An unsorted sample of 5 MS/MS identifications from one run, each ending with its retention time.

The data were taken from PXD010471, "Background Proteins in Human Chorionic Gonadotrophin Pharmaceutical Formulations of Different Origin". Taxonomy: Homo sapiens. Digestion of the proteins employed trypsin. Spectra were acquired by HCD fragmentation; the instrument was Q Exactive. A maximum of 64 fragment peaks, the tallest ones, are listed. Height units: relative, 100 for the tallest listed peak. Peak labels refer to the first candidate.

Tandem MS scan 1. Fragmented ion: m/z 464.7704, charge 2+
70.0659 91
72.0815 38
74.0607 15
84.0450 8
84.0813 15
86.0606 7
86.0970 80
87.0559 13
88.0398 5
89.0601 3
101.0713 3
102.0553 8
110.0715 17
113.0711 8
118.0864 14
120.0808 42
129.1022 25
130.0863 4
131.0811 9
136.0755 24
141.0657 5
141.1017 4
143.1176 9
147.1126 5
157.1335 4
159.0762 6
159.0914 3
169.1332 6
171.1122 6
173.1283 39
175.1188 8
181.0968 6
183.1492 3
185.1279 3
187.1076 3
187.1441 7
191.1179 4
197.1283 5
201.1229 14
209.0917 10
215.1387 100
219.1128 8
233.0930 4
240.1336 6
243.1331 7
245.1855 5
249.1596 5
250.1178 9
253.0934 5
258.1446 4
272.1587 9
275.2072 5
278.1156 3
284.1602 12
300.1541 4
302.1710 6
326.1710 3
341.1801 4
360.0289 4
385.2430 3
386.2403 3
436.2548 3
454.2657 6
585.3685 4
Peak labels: y1 118.0864 | y2 215.1387 | b2 201.1229 | b3 302.1710 | y2-H2O 197.1283 | y3-H2O 326.1710 | b3-H2O 284.1602 | b5-H2O 454.2657 | a2 173.1283 | LG-CO internal 143.1176 | LG internal 171.1122 | IE internal 243.1331 | TLG internal 272.1587 | GIE internal 300.1541 | LTLG internal 385.2430 | Imm-P 70.0659 | Imm-V 72.0815 | Imm-T 74.0607 | Imm-E-H2O 84.0450 | Imm-L/I 86.0970 | Imm-E 102.0553
Best match: SLTLGIEPV
How sure: 0.98
Also possible: -
Elution time: 33.6 minutes

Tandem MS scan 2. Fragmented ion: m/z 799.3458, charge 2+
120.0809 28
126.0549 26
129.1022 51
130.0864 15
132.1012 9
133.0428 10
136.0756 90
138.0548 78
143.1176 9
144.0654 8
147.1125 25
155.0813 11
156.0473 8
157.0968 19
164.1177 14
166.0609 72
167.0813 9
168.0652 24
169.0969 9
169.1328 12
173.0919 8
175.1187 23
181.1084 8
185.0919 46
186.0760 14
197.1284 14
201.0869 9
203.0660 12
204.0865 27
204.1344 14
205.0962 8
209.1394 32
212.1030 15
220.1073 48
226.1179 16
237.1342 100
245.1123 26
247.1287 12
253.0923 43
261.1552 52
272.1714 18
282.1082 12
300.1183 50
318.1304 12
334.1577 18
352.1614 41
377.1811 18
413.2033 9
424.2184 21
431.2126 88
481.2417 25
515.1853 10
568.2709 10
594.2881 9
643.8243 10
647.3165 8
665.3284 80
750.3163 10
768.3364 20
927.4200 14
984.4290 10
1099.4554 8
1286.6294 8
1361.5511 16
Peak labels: y1 147.1125 | y2 204.1344 | y3 261.1552 | y4 424.2184 | y5 481.2417 | y6 568.2709 | y7 665.3284 | y8 768.3364 | y10 984.4290 | y11 1099.4554 | y13 1361.5511 | b2 237.1342 | b3 352.1614 | y1-H2O 129.1022 | y1-NH3 130.0864 | y7-H2O 647.3165 | y8-H2O 750.3163 | a2 209.1394 | HDFD internal 515.1853 | Imm-F 120.0809 | Imm-Y 136.0756
Best match: VHDFDCLCPSGYGGK
How sure: 0.99
Also possible: -
Elution time: 25.7 minutes

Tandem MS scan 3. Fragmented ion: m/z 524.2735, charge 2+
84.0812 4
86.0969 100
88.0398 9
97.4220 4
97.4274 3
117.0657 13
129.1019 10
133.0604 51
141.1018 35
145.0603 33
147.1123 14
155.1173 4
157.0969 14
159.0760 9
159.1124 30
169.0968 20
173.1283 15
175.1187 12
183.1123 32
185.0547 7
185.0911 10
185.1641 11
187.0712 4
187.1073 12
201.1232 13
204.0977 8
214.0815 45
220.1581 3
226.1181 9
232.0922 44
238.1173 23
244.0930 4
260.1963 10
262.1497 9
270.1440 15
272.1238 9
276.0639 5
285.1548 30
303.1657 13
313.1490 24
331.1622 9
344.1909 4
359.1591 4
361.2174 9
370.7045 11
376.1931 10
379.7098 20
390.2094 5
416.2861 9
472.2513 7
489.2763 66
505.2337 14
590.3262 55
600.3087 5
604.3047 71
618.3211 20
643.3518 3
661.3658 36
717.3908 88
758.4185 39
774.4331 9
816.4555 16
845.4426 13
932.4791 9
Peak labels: y3 361.2174 | y4 489.2763 | y5 604.3047 | y6 717.3908 | y7 816.4555 | b2 145.0603 | b3 232.0922 | b4 331.1622 | y3-NH3 344.1909 | y4-NH3 472.2513 | b3-H2O 214.0815 | b4-H2O 313.1490 | a2 117.0657 | a3 204.0977 | a4 303.1657 | SV-CO internal 159.1124 | SV-H2O internal 169.0968 | SV internal 187.1073 | DQ internal 244.0930 | Imm-L/I 86.0969 | Imm-D 88.0398
Best match: SGSVIDQSRV
How sure: 0.99
Also possible: -
Elution time: 14.3 minutes

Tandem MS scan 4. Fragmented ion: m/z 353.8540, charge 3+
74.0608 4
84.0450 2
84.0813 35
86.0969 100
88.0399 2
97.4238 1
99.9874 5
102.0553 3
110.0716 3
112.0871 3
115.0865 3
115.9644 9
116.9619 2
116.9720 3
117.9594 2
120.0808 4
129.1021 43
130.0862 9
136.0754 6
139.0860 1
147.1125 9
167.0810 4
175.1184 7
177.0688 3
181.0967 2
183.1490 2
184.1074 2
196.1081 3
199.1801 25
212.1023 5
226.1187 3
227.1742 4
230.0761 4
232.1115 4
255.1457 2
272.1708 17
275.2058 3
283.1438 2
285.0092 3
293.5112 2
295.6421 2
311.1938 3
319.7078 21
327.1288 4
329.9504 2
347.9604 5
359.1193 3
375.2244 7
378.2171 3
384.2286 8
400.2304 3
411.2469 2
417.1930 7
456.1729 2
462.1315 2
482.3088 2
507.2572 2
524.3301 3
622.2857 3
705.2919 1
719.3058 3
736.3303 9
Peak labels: y1 147.1125 | y1²⁺ 74.0608 | y2 275.2058 | y3 378.2171 | y4 507.2572 | y5 622.2857 | y6 736.3303 | y7²⁺ 417.1930 | b2 227.1742 | y1-H2O 129.1021 | y1-NH3 130.0862 | y3-NH3²⁺ 181.0967 | y6-NH3 719.3058 | a2 199.1801 | PN-CO internal 184.1074 | PN internal 212.1023 | ND internal 230.0761 | CK internal 232.1115 | PND internal 327.1288 | NDE internal 359.1193 | PNDE internal 456.1729 | NDEC internal 462.1315 | Imm-E-H2O 84.0450 | Imm-K-NH3 84.0813 | Imm-L/I 86.0969 | Imm-D 88.0399 | Imm-E 102.0553
Best match: ILPNDECKK
How sure: 0.99
Also possible: -
Elution time: 10.8 minutes

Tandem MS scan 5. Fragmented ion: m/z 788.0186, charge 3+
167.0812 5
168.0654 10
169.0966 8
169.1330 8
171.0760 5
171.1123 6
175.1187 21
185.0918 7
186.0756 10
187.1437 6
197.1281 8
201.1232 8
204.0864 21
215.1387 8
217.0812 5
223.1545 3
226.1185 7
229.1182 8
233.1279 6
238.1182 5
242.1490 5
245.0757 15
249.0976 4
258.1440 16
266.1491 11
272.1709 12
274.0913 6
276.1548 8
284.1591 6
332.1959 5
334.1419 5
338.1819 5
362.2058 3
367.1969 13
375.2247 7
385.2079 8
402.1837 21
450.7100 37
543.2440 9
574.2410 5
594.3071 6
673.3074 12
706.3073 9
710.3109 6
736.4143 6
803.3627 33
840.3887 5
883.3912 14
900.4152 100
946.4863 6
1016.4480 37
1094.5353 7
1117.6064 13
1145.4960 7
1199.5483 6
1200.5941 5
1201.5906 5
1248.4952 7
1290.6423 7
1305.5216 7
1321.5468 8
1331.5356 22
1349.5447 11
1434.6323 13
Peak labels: y1 175.1187 | y4 543.2440 | y5 706.3073 | y6 803.3627 | y6²⁺ 402.1837 | y7 900.4152 | y7²⁺ 450.7100 | b5 574.2410 | b6 673.3074 | b9 1016.4480 | b10 1145.4960 | b11 1248.4952 | b12 1349.5447 | y7-NH3 883.3912 | y10-H2O 1199.5483 | b12-H2O 1331.5356 | a12 1321.5468 | TI-CO internal 187.1437 | TI-H2O internal 197.1281 | DI-CO internal 201.1232 | TI internal 215.1387 | DE-CO internal 217.0812 | DI internal 229.1182 | DE internal 245.0757
Best match: RGEQCVDIDECTIPPYCHQR
How sure: 0.99
Also possible: -
Elution time: 30.3 minutes